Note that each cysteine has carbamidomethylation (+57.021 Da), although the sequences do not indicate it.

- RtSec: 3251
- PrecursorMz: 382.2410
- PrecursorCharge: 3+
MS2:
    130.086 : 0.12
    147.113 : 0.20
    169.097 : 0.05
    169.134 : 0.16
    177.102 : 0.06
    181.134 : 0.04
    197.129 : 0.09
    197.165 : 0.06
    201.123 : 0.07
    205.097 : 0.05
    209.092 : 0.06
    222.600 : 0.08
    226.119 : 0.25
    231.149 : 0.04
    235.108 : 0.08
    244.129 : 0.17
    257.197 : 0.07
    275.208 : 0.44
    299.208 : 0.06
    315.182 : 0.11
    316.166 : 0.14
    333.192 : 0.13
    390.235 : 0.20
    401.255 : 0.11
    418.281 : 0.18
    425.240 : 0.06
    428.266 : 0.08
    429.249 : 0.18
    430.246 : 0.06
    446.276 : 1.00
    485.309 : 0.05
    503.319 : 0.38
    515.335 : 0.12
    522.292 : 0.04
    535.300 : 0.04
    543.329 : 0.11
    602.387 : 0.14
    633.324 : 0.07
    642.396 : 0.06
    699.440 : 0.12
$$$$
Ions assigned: 130.086 [y1-NH3+]; 147.113 [y1+]; 169.097 [b2-NH3+]; 169.134 [internal-PV-CO]; 177.102 [internal-GF-CO]; 197.129 [internal-PV]; 205.097 [internal-GF]; 244.129 [internal-DK]; 257.197 [y2-H2O+]; 275.208 [y2+]; 315.182 [b3-H2O+]; 316.166 [b3-NH3+]; 333.192 [b3+]; 390.235 [y3+]; 418.281 [a4+]; 425.240 [internal-PVLD]; 428.266 [b4-H2O+]; 429.249 [b4-NH3+]; 446.276 [b4+]; 485.309 [y4-H2O+]; 503.319 [y4+]; 515.335 [a5+]; 543.329 [b5+]; 602.387 [y5+]; 642.396 [b6+]; 699.440 [y6+]
Sequence: KGFLPVLDKK, 99%
Modified residues: none
Monoisotopic mass: 1143.7016 Da
Precursor error: -0.4 ppm
Species: Cajanus cajan
Measured neutral mass: 1143.701 Da

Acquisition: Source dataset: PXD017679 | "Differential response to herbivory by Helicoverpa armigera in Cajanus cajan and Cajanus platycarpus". Derived from Cajanus cajan. enzyme=trypsin. Spectrometer: Q Exactive HF.